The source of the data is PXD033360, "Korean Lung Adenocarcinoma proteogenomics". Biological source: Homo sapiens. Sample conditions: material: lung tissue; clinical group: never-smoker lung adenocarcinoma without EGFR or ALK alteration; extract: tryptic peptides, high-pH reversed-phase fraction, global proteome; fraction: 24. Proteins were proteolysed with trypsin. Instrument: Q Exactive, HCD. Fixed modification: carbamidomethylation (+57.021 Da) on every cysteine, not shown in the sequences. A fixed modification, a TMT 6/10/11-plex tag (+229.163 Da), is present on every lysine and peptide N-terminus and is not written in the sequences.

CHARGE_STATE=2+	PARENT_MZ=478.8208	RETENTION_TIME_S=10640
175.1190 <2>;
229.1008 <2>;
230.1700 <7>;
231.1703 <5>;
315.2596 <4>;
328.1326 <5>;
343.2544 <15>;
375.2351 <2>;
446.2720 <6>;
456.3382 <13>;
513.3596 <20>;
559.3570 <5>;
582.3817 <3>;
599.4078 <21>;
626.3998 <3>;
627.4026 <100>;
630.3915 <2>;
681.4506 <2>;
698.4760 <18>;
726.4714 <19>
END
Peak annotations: 231.1703: y2 +LV, 343.2544: b1 +L, 456.3382: b2 +L, 513.3596: b3 +G, 627.4026: b4 +N, 726.4714: b5 +V, 315.2596: a1, 599.4078: a4, 698.4760: a5, 230.1700: whole tag
Putative peptide: LLGNVLV (80%); alternatively LIGNVLV (10%); alternatively ILGNVLV (10%)
I/L variants: identical fragment masses.
Precursor neutral mass: 955.627 Da